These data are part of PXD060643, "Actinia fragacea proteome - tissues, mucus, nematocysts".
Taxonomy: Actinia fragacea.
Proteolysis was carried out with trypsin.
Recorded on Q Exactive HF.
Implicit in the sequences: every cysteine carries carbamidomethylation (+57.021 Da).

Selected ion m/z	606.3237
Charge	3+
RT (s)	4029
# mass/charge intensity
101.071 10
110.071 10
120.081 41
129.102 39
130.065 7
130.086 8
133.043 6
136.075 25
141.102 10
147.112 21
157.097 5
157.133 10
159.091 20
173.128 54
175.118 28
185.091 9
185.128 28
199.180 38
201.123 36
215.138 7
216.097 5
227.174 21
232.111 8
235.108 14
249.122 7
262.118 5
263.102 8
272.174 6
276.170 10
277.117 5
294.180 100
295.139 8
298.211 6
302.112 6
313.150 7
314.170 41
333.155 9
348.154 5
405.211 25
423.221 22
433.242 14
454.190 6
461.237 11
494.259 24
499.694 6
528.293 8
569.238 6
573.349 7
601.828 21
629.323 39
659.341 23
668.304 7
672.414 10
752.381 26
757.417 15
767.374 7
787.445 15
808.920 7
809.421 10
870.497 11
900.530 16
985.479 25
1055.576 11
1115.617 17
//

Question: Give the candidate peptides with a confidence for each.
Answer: SLIWDFGQLKPEVER 99%

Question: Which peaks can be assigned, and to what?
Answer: {"173.128": "a2", "120.081": "imm F", "629.323": "y5", "201.123": "b2", "175.118": "y1", "752.381": "y12++", "659.341": "y11++", "601.828": "y10++", "159.091": "imm W", "757.417": "y6", "870.497": "y7", "1055.576": "y9", "101.071": "imm Q", "809.421": "y13++ 13C", "333.155": "int FGQ", "528.293": "y9++", "808.920": "y13++"}

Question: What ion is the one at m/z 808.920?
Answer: m/z 808.920 is identified as y13++, representing the last 13 residues (IWDFGQLKPEVER), charge 2+.

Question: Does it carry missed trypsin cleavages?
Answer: Zero missed sites.